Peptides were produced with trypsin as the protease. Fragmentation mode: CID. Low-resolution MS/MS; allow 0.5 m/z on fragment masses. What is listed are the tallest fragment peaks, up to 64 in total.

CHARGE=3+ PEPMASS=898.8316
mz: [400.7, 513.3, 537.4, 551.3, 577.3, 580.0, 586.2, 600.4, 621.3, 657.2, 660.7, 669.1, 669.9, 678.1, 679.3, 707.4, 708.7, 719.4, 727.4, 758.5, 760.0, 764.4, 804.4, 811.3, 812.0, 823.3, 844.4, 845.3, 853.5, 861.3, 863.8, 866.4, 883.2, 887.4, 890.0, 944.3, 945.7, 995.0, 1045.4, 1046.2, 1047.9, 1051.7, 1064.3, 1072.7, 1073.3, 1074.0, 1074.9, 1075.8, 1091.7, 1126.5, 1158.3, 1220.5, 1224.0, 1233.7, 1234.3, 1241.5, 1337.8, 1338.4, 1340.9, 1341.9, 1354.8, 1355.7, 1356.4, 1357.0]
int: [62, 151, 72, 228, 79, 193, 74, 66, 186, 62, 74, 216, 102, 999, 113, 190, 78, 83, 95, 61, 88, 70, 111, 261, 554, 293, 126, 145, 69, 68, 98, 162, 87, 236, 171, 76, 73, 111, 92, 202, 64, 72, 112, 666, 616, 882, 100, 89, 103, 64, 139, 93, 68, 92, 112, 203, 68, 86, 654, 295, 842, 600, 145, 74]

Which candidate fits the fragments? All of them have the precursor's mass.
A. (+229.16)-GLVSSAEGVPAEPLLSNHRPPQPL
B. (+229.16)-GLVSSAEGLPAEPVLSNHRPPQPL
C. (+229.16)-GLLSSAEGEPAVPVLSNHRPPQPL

It is C, (+229.16)-GLLSSAEGEPAVPVLSNHRPPQPL.

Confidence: confident
Peak identities: y5 (551.3), y6 (707.4), y7 (844.4), y9 (1045.4), y10^2+ (580.0), y12 (1354.8), y12^2+ (678.1), y13^2+ (727.4), y15^2+ (812.0), y20^2+ (1047.9), y21^2+ (1091.7), b3 (513.3), b4 (600.4), b6 (758.5), b7 (887.4), b8 (944.3), b9 (1073.3), b11 (1241.5), b12 (1340.9), b13^2+ (719.4), b18^2+ (995.0), b19^2+ (1072.7), b22^2+ (1233.7), b14-H2O^2+ or y22-H2O^3+ (760.0), b12 isotope (1341.9), y12 isotope (1355.7)